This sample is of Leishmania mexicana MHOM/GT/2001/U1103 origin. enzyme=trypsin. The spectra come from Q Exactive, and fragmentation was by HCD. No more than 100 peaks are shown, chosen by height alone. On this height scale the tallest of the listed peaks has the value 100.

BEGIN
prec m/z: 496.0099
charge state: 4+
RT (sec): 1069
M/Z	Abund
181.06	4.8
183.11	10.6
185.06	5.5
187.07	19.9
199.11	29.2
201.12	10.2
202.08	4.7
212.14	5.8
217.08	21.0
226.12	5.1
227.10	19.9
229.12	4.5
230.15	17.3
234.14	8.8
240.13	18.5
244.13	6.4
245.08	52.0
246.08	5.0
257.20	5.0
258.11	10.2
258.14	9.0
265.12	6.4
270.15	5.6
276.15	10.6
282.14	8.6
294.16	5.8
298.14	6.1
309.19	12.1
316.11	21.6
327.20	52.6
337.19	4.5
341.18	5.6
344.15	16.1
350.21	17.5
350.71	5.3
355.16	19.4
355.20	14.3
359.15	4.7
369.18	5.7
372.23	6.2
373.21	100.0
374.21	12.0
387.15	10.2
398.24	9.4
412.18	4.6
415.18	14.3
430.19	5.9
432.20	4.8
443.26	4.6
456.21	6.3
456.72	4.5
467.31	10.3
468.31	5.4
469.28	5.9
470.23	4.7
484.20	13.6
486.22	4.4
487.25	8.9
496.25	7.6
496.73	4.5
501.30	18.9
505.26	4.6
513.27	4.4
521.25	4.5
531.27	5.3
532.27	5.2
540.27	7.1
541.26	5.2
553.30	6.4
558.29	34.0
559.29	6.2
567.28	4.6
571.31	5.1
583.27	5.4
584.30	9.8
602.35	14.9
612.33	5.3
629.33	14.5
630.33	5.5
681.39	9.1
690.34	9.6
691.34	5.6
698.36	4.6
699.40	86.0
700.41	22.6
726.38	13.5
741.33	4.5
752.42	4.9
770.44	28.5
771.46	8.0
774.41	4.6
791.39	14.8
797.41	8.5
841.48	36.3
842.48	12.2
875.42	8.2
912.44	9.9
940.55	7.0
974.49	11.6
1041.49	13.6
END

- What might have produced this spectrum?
  * KKDDAPAADEVAAPTKPEK 99%

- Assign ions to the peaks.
  373.21 (y3); 699.40 (y6); 327.20 (internal-PTK); 245.08 (internal-DE); 841.48 (y8); 558.29 (b5); 199.11 (internal-PT); 770.44 (y7); 700.41 (y6 13C); 316.11 (internal-ADE); 217.08 (internal-DE-28); 187.07 (internal-DA); 227.10 (internal-PE); 355.16 (internal-DAPA); 501.30 (y4); 240.13 (internal-APA); 350.21 (y6^2); 230.15 (internal-TK); 344.15 (internal-DEV); 602.35 (y5); 415.18 (internal-ADEV); 355.20 (b3-17); 484.20 (internal-PAADE); 1041.49 (b10); 726.38 (b7); 842.48 (y8 13C); 309.19 (internal-PTK-18); 374.21 (y3 13C); 276.15 (y2); 201.12 (internal-EV-28); 387.15 (internal-AADE); 258.11 (internal-AAD); 912.44 (b9); 584.30 (y11-17^2); 690.34 (b14^2); 398.24 (internal-APTK); 681.39 (y6-18); 258.14 (y2-18); 487.25 (b4); 797.41 (b8); 540.27 (b5-18); 940.55 (y9); 244.13 (b4^2); 553.30 (internal-PTKPE); 372.23 (b3); 559.29 (b5 13C); 430.19 (internal-KDDA); 212.14 (internal-TK-18); 341.18 (internal-AAPT); 270.15 (internal-APT); 583.27 (internal-PAADEV); 350.71 (y6^2 13C); 541.26 (b5-17); 246.08 (internal-DE 13C); 257.20 (b2); 752.42 (y7-18); 359.15 (internal-KDD); 470.23 (b4-17); 521.25 (b10^2); 229.12 (internal-EV); 456.72 (b9^2)

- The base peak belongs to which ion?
  Identity of m/z 373.21: y3 - the last 3 residues (PEK), charge 1+.